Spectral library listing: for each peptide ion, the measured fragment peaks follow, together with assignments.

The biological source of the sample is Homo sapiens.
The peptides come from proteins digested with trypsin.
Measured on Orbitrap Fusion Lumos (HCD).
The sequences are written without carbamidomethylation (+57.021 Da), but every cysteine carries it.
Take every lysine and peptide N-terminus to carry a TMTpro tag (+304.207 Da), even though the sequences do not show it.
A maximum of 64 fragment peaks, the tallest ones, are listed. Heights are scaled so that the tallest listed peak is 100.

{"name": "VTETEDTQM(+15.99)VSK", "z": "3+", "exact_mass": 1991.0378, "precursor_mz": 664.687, "mz": [178.404, 178.410, 189.087, 195.076, 199.071, 213.087, 217.081, 219.116, 227.066, 230.113, 230.170, 231.097, 247.111, 259.074, 276.101, 305.214, 310.103, 327.130, 328.114, 345.140, 346.124, 359.209, 368.214, 376.288, 388.288, 404.283, 423.730, 447.756, 451.320, 481.243, 505.331, 522.763, 531.768, 537.350, 538.352, 540.280, 540.774, 563.318, 595.797, 616.362, 634.373, 637.314, 637.420, 643.354, 646.320, 669.314, 678.320, 717.410, 720.457, 735.421, 784.456, 831.489, 836.468, 846.453, 864.463, 961.480, 979.490, 1062.527, 1080.537, 1097.564, 1167.625, 1173.637, 1190.584, 1208.596], "y": [5, 19, 2, 3, 4, 2, 4, 9, 2, 7, 6, 4, 3, 5, 3, 5, 2, 4, 3, 3, 7, 6, 4, 3, 3, 19, 9, 5, 29, 4, 8, 3, 6, 5, 100, 11, 11, 4, 6, 2, 30, 3, 39, 4, 11, 6, 8, 9, 14, 24, 12, 3, 3, 5, 26, 3, 37, 9, 12, 2, 3, 3, 3, 7], "annotation": ["", "", "int(DT-CO)", "", "int(DT-H2O)", "int(TE-H2O)", "int(DT)", "int(M(+15.99)V-CO)", "", "int(TQ)", "", "int(TE)", "int(M(+15.99)V)", "", "int(QM(+15.99))", "tag ion", "", "int(DTQ-H2O)", "int(TED-H2O)", "int(DTQ)", "int(TED)", "", "", "a1", "", "b1", "", "y5-H2O^2+", "y1", "", "b2", "", "", "", "y2", "", "", "", "", "b3-H2O", "b3", "", "y3", "parent-CH4SO^3+", "", "", "", "b4-H2O", "y4-CH4SO", "b4", "y4", "", "a5", "b5-H2O", "b5", "b6-H2O", "b6", "b7-H2O", "b7", "", "", "", "b8-H2O", "b8"]}
Conf.: confident

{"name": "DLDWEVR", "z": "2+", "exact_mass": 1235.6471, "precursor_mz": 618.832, "mz": [116.071, 120.081, 120.169, 120.280, 142.098, 158.092, 159.092, 175.119, 178.405, 178.412, 230.170, 232.177, 257.161, 274.187, 276.101, 305.214, 316.129, 403.230, 415.197, 420.241, 434.257, 533.326, 535.306, 536.309, 544.240, 555.257, 572.282, 582.328, 589.309, 609.825, 648.352, 648.387, 649.393, 687.310, 704.336, 806.435, 817.419, 834.427, 915.420, 932.445, 935.478, 963.473, 989.465, 1004.481, 1007.490, 1057.494, 1058.493, 1061.502, 1062.530, 1063.511, 1064.510, 1074.519, 1075.517, 1076.517, 1079.527, 1080.531, 1081.534, 1103.509, 1104.511, 1105.515, 1107.523, 1108.526, 1109.528, 1110.531], "y": [2, 4, 2, 2, 3, 5, 9, 33, 18, 15, 5, 2, 10, 67, 3, 2, 5, 3, 2, 17, 2, 4, 2, 2, 2, 2, 4, 2, 100, 2, 61, 2, 3, 2, 3, 4, 49, 18, 2, 3, 5, 38, 2, 2, 6, 2, 8, 4, 4, 7, 9, 10, 39, 56, 32, 40, 64, 2, 3, 4, 3, 3, 4, 4], "annotation": ["", "", "", "", "", "y1-NH3", "Imm-W", "y1", "", "", "", "", "y2-NH3", "y2", "", "tag ion", "int(WE)", "y3", "int(LDW)", "b1", "", "b2", "", "", "int(LDWE)", "", "y4-NH3", "", "y4", "parent-H2O^2+", "b3", "", "", "y5-NH3", "y5", "a4", "y6", "b4", "", "", "a5", "b5", "", "", "", "", "", "", "", "", "", "", "", "", "", "", "", "", "", "", "", "", "", ""]}
Conf.: confident

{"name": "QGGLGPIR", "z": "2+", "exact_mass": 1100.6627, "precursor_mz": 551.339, "mz": [136.076, 155.082, 158.092, 175.119, 178.409, 183.149, 230.170, 232.177, 241.082, 305.215, 308.160, 330.705, 340.683, 359.215, 368.229, 385.256, 396.198, 405.279, 418.299, 425.251, 433.274, 440.283, 442.277, 451.321, 468.278, 490.295, 530.329, 542.333, 542.827, 546.357, 547.317, 555.361, 556.364, 579.379, 615.313, 617.395, 632.406, 652.376, 660.400, 669.404, 680.358, 717.422, 744.356, 797.463, 869.496, 872.506, 899.564, 922.510, 923.508, 926.519, 927.509, 927.561, 928.525, 929.526, 939.536, 940.534, 941.533, 944.542, 946.551, 967.531, 968.527, 970.531, 972.538, 975.547], "y": [4, 3, 3, 32, 54, 5, 9, 3, 3, 7, 3, 2, 5, 4, 10, 3, 2, 2, 2, 12, 9, 3, 6, 12, 16, 2, 4, 5, 5, 3, 11, 2, 3, 4, 8, 2, 7, 3, 14, 15, 3, 38, 6, 4, 9, 10, 6, 4, 11, 4, 3, 5, 5, 8, 43, 96, 100, 69, 87, 4, 6, 6, 7, 7], "annotation": ["", "", "y1-NH3", "y1", "", "", "", "", "", "tag ion", "", "", "", "", "y3-NH3", "y3", "", "a1", "", "y4-NH3", "b1", "", "y4", "", "", "b2", "", "parent-H2O^2+", "parent-NH3^2+", "", "b3", "y5", "", "", "", "", "a4", "y7-NH3", "b4", "y7", "", "b5", "", "", "", "", "a7", "", "", "", "", "b7", "", "", "", "", "", "", "", "", "", "", "", ""]}
Conf.: confident